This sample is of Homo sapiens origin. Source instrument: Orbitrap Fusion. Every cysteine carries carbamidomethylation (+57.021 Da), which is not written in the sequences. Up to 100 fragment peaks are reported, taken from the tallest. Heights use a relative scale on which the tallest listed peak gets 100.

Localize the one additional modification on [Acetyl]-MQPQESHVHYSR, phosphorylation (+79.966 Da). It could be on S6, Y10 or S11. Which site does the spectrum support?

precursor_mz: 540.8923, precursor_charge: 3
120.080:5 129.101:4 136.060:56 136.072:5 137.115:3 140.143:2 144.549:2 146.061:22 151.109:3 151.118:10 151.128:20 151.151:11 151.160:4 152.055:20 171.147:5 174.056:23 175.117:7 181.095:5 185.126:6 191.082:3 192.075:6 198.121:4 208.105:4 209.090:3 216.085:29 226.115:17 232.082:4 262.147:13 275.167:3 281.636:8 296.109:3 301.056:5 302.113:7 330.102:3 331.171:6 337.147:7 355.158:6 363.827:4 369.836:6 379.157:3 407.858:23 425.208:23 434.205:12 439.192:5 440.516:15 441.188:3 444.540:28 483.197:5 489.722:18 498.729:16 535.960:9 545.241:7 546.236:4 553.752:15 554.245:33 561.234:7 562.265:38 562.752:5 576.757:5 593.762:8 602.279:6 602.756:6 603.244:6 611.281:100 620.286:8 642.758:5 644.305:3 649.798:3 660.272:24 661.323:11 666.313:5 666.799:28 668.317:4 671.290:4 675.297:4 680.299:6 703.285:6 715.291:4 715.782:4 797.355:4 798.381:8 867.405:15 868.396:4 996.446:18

The site that agrees with y4++ at 281.636, y3 at 425.208 and y4 at 562.265 is S6 and not Y10. What is seen for y2 at 262.147, y3 at 425.208 and y4 at 562.265 fits S6 and does not fit S11. The modification sits at S6, so the peptide is [Acetyl]-MQPQES[Phospho]HVHYSR.

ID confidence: 0.99
Interpreted peaks: immonium Y 136.072 | a1 146.061 | b1 174.056 | y1 175.117 | QP-CO internal 198.121 | QP internal 226.115 | y2 262.147 | y4++ 281.636 | b2 302.113 | y5++ 331.171 | PQE-H2O internal 337.147 | PQE internal 355.158 | y3 425.208 | y7-H3PO4++ 434.205 | y10+++ 440.516 | y7++ 483.197 | y8-H3PO4++ 498.729 | y4-NH3 545.241 | y4-NH3 13C 546.236 | y4 562.265 | y9-H3PO4++ 562.752 | y10-H3PO4++ 611.281 | y5-NH3 644.305 | y10++ 660.272 | y11-H2O++ 715.291 | y11-NH3++ 715.782 | y7-H3PO4 867.405 | y7-H3PO4 13C 868.396 | y8-H3PO4 996.446